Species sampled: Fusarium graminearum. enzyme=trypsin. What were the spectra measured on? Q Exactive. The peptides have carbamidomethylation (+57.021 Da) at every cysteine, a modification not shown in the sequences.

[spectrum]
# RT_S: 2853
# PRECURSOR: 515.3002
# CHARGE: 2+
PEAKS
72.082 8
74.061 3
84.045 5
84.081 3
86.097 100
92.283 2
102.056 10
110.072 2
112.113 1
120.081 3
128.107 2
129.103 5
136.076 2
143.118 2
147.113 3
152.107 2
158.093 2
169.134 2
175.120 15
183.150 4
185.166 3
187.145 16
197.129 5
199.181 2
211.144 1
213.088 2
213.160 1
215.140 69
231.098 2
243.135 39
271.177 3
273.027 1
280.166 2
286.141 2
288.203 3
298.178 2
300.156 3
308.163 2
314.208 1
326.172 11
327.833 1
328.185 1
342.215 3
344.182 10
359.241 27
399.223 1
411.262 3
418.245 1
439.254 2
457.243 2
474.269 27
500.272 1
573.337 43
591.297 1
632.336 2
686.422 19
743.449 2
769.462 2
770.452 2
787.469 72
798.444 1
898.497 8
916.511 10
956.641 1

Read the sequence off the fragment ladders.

For precursor m/z 515.3002 and charge 2+: neutral mass 1028.586 Da.

y series | from C-terminus | start H2O + H+ (19.018):
y1 175.120: +156.102 = R
y2 288.203: +113.083 = L/I
y3 359.241: +71.038 = A
y4 474.269: +115.028 = D
y5 573.337: +99.068 = V
y6 686.422: +113.085 = L/I
y7 787.469: +101.047 = T
y8 916.511: +129.042 = E
Going from the last y ion to the whole peptide (MH+): 113.08 = L/I

Reading the b ions from the N-terminus, with a proton (1.007) as the start:
b2 243.135: +242.128 = tentatively E + L/I, or K + N, order unknown
b3 344.182: +101.047 = T

So the match is LETLVDALR, and its mass works out to 1028.587 Da. The mass differences alone cannot distinguish L from I.

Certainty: firm, 99%
Matched peaks: 72.082 [immonium V], 74.061 [immonium T], 84.045 [immonium E-H2O], 86.097 [immonium L/I], 102.056 [immonium E], 158.093 [y(1)-NH3], 175.120 [y(1)], 185.166 [int(LV-CO)], 213.088 [int(ET-H2O)], 213.160 [int(LV)], 215.140 [a(2)], 231.098 [int(ET)], 243.135 [b(2)], 271.177 [y(2)-NH3], 286.141 [int(VDA)], 288.203 [y(2)], 300.156 [int(DAL)], 314.208 [int(TLV)], 326.172 [b(3)-H2O], 342.215 [y(3)-NH3], 344.182 [b(3)], 359.241 [y(3)], 399.223 [int(LVDA)], 439.254 [b(4)-H2O], 457.243 [y(4)-NH3], 474.269 [y(4)], 573.337 [y(5)], 686.422 [y(6)], 769.462 [y(7)-H2O], 787.469 [y(7)], 898.497 [y(8)-H2O], 916.511 [y(8)]